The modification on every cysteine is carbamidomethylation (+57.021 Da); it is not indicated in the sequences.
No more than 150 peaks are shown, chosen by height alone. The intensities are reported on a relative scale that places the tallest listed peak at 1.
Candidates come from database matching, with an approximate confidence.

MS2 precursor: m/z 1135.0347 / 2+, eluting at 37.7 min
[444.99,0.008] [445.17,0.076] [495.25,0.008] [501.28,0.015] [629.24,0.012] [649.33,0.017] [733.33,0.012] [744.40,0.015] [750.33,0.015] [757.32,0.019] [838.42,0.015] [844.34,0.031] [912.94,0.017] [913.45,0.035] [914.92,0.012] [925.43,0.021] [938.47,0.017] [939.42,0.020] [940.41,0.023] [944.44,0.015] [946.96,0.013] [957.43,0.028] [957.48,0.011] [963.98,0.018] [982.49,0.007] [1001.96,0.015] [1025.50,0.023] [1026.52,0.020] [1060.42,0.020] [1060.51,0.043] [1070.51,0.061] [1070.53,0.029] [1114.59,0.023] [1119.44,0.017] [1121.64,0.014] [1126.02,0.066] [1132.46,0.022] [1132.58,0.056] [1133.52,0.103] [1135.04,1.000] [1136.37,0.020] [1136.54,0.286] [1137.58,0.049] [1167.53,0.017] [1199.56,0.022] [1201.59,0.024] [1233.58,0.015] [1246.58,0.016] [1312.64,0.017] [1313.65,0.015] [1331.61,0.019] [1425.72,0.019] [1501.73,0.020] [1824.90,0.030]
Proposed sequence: DNNTPSQSIISSSTSTM[Oxidation]QNLK, 90%
Modified residues: oxidation on M17
Calculated monoisotopic mass: 2268.0540 Da
Cleavages seen: 9 of 20
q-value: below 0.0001
Matched peaks:
445.17	b4
629.24	b6
649.33	y5
757.32	b7
844.34	b8
912.94	y17^2+
938.47	y8
939.42	b9-18
940.41	b9-17
957.43	b9
1025.50	y9
1070.51	b10
1126.02	p-18^2+
1135.04	p^2+
1199.56	y11
1312.64	y12
1313.65	y12 M+1
1331.61	b13
1425.72	y13
1824.90	y17

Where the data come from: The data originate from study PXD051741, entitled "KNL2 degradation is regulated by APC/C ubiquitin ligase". The specimen is from Arabidopsis thaliana. enzyme=trypsin. The spectra were recorded on maXis.